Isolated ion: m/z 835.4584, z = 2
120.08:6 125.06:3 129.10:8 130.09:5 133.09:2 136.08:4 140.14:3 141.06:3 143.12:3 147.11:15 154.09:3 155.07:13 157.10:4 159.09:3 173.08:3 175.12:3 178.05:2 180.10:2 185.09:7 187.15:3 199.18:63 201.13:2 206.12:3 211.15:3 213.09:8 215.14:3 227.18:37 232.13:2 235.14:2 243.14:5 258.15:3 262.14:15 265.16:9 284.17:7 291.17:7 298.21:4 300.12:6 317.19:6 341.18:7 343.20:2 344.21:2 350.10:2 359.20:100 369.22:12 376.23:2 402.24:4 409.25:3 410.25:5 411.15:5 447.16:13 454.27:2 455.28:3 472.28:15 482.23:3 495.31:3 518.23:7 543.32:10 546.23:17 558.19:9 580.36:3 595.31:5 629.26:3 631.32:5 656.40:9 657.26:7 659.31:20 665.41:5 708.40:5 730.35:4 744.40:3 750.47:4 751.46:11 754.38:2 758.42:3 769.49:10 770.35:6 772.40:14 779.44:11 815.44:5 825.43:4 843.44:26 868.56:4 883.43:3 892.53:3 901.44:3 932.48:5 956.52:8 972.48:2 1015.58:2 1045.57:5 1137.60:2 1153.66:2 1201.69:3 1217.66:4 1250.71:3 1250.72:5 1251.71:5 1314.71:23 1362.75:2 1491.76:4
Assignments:
- 147.11: y1 +K
- 262.14: y2 +D
- 359.20: y3 +P
- 472.28: y4 +I
- 543.32: y5 +A
- 656.40: y6 +L
- 769.49: y7 +L
- 868.56: y8 +V
- 1015.58: y9 +M(ox)
- 1217.66: y11 +SD
- 1314.71: y12 +P
- 227.18: b2 +LL
- 901.44: b8
- 129.10: y1-H2O
- 130.09: y1-NH3
- 341.18: y3-H2O
- 454.27: y4-H2O
- 1153.66: y11-CH4SO
- 1250.71: y12-CH4SO
- 883.43: b8-H2O
- 199.18: a2
- 157.10: int PS-CO
- 185.09: int PS
- 211.15: int IP
- 213.09: int PD
- 215.14: int LE-CO
- 243.14: int LE
- 298.21: int LLA
- 300.12: int PSD
- 350.10: int SDM(ox)
- 447.16: int PSDM(ox)
- 546.23: int PSDM(ox)V
- 659.31: int PSDM(ox)VL
Assignment: LLEPSDM(ox)VLLAIPDK
Confidence: 99%
PTMs: oxidation on M7
Elemental formula: C75H128N16O24S
Precursor mass error: +0.9 ppm
Source protein: EH domain-binding protein 1 (EHBP1, Q8NDI1)
Taxon: Homo sapiens
Observed mass: 1668.902 Da
Order not shown by the fragments: S5-D6

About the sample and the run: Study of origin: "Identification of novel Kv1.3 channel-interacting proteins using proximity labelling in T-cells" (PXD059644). The sample was prepared from Homo sapiens. Experimental condition: strain: Jurkat clone E6-1; material: cells; medium: RPMI-1640 with 10% FBS. Proteins were proteolysed with trypsin. What were the spectra measured on? Q Exactive. Charge deconvolution was applied to those fragments whose charge was readable.